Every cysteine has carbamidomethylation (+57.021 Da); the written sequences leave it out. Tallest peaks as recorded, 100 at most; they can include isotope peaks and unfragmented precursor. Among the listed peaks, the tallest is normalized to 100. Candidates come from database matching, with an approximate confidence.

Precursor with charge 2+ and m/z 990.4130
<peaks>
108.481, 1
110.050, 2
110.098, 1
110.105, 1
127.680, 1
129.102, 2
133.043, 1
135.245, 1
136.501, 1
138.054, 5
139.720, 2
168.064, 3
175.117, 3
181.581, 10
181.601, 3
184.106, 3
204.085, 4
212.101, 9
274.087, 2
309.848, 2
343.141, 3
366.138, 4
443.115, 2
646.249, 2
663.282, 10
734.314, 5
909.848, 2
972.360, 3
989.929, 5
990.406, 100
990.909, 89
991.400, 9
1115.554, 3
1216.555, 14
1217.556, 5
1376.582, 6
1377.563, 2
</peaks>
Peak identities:
* 133.043 = imm. C(cam)
* 175.117 = y1
* 184.106 = a2
* 212.101 = b2
* 343.141 = b3
* 646.249 = y6-NH3
* 663.282 = y6
* 734.314 = y7
* 990.406 = p++
* 990.909 = p++ iso1
* 1216.555 = y12
* 1217.556 = y12 iso1
* 1376.582 = y13
Possible peptides:
1) PNMCTCPSGQIAPSCGSR [very likely]
Formula: C76H126N26O28S4 | Theoretical neutral mass: 1978.8118 Da | Bond coverage: 7 of 17 | Organism: Homo sapiens | Observed mass: 1978.811 Da

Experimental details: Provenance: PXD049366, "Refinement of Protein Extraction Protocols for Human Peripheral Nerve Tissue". The sample derives from Homo sapiens. Sample conditions: material: sural nerve tissue, fresh frozen; extract: RIPA buffer, Bullet Blender. Proteins were proteolysed with trypsin. Fragmentation: HCD; instrument: Orbitrap Eclipse.